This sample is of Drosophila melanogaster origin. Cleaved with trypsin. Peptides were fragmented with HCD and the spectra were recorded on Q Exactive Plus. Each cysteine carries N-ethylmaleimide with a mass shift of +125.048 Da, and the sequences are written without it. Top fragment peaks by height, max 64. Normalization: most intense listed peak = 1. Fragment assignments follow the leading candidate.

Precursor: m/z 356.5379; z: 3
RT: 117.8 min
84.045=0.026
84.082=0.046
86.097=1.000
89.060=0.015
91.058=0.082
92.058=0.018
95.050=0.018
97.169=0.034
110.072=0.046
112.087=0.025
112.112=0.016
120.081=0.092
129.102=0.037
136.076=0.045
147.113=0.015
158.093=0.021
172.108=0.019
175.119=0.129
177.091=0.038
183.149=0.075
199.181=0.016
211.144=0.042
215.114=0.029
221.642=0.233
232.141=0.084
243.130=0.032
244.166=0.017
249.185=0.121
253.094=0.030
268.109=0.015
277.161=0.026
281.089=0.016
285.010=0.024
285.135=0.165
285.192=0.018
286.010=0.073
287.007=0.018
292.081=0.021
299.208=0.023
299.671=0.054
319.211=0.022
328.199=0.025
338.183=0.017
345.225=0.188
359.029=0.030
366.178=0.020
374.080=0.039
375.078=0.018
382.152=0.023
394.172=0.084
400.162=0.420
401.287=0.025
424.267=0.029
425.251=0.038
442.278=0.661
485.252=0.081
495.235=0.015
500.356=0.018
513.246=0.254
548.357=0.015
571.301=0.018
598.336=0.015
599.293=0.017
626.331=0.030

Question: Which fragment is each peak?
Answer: 175.119 y(1), 232.141 y(2), 345.225 y(3), 442.278 y(4), 221.642 y(4)^2+, 285.135 b(2), 400.162 b(3), 513.246 b(4), 626.331 b(5), 158.093 y(1)-NH3, 215.114 y(2)-NH3, 328.199 y(3)-NH3, 424.267 y(4)-H2O, 425.251 y(4)-NH3, 382.152 b(3)-H2O, 495.235 b(4)-H2O, 485.252 a(4), 598.336 a(5), 183.149 int(IP-CO), 211.144 int(IP), 253.094 int(HD), 366.178 int(HDI), 86.097 L/I immonium, 110.072 H immonium, 112.087 R-NH3 immonium, 120.081 F immonium

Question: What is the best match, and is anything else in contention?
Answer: {"FHDIIPLGR": 0.99}

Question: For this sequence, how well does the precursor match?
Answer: Calc. m/z 356.5381, error -0.5 ppm.